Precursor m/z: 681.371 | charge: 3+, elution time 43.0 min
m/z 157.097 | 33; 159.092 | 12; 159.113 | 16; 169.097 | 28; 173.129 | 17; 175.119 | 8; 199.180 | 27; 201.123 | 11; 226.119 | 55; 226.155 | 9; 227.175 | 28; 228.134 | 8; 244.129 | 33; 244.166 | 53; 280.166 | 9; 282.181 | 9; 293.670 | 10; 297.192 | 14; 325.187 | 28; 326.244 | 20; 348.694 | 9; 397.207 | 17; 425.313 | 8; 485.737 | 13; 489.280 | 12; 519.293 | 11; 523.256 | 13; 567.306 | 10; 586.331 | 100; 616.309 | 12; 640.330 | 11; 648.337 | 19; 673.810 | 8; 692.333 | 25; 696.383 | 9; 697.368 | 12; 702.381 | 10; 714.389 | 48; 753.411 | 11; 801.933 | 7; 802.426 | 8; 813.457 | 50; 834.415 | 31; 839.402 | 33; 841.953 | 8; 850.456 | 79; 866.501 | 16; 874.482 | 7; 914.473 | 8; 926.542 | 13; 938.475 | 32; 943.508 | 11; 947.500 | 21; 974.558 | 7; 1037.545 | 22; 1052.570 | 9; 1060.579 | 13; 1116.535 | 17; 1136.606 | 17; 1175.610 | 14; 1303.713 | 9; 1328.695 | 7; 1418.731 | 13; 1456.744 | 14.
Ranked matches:
- GVSVPALDKDILWEFQPK (prob. 99%)
Mods: none
Share of listed intensity explained: 40%
Cleavages seen: 13 of 17
Order not shown by the fragments: G1-V2, A6-L7, F15-Q16, P17-K18
Annotation:
* 244.17 = y2 +PK
* 519.29 = y4 +FQ
* 648.34 = y5 +E
* 834.42 = y6 +W
* 947.50 = y7 +L
* 1060.58 = y8 +I
* 1175.61 = y9 +D
* 1303.71 = y10 +K
* 1418.73 = y11 +D
* 801.93 = y13²⁺ +AL
* 850.46 = y14²⁺ +P
* 943.51 = y16²⁺ +SV
* 157.10 = b2 +GV
* 244.13 = b3 +S
* 226.16 = y2-H2O
* 226.12 = b3-H2O
* 325.19 = b4-H2O
* 753.41 = b14-H2O²⁺
* 282.18 = int. PAL
* 397.21 = int. PALD
* 640.33 = int. PALDKD
* 159.09 = imm. W

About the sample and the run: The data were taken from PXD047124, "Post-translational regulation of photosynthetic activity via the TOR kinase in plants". This sample is of Nicotiana benthamiana origin. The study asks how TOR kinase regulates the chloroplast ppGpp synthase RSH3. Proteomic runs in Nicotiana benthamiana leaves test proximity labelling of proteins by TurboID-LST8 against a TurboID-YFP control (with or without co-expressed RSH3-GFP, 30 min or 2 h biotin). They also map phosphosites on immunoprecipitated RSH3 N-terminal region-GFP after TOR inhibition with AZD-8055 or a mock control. The protease used was trypsin. MS/MS on Q Exactive, fragmentation by HCD.